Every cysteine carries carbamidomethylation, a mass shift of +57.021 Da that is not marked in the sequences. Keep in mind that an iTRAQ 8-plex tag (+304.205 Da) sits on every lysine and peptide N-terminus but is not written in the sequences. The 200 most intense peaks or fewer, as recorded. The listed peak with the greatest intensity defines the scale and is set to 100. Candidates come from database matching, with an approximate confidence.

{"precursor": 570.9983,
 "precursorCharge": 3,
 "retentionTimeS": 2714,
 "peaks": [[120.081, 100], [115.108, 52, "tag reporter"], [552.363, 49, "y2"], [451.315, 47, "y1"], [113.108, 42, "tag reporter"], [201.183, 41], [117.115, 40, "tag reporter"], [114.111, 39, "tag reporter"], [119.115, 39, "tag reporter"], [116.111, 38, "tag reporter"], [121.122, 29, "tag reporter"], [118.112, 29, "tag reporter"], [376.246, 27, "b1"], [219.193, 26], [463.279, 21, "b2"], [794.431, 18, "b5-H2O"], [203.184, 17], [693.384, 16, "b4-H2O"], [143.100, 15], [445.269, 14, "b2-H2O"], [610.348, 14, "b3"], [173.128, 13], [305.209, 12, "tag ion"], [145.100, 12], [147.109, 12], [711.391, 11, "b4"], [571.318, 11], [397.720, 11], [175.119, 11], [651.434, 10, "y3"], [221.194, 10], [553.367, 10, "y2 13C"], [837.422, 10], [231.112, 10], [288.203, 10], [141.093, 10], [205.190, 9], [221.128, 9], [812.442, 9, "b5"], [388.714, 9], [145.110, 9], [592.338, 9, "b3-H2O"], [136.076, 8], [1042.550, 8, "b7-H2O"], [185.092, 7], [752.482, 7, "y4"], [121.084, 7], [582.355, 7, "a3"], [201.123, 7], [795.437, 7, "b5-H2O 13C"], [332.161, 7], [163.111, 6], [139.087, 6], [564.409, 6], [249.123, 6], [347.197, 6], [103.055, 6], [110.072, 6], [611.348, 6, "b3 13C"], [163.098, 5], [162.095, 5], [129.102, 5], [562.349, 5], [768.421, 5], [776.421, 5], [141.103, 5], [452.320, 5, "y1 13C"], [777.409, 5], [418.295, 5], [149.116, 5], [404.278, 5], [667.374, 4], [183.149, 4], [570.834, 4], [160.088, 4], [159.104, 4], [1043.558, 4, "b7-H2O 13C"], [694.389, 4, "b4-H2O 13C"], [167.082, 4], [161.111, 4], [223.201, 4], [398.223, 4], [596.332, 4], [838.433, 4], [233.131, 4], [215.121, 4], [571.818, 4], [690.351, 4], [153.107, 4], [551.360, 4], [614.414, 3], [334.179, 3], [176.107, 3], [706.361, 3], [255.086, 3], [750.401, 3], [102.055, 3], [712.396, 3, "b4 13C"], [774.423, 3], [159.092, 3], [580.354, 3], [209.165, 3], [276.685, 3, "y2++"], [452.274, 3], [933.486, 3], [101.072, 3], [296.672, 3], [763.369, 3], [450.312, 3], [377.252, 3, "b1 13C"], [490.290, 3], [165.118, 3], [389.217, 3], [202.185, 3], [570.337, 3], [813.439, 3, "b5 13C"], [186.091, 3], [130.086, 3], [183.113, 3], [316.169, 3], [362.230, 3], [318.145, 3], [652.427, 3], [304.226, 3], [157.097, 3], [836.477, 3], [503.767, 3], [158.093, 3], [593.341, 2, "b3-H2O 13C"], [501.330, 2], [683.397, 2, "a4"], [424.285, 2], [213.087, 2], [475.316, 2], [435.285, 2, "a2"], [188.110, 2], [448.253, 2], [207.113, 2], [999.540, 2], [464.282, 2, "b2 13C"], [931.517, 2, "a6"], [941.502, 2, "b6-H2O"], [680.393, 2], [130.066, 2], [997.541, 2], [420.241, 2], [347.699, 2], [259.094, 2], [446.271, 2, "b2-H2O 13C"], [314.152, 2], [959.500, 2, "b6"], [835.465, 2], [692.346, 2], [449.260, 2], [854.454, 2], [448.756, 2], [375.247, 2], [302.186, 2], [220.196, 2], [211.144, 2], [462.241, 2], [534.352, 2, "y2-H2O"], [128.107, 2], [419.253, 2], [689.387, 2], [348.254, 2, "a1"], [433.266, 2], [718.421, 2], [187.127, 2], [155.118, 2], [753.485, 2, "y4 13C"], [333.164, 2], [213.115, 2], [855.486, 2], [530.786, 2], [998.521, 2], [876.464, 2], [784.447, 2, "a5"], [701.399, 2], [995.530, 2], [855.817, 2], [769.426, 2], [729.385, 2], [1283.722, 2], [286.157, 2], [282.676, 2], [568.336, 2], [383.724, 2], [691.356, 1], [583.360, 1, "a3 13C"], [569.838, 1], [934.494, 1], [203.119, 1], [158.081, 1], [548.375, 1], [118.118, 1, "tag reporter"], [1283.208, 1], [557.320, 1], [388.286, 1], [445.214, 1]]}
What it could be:
1. ASFTTFTVTK: very strong, 99%
Mods: only the fixed ones
Molecular formula: C65[13C]14H127N17[15N]2O22
Theoretical neutral mass: 1709.9813 Da
Precursor mass error: -4.8 ppm
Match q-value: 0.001
Precursor neutral mass: 1709.973 Da

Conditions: The biological material was derived from Homo sapiens. Proteolytic enzyme: trypsin. MS instrument: Q Exactive.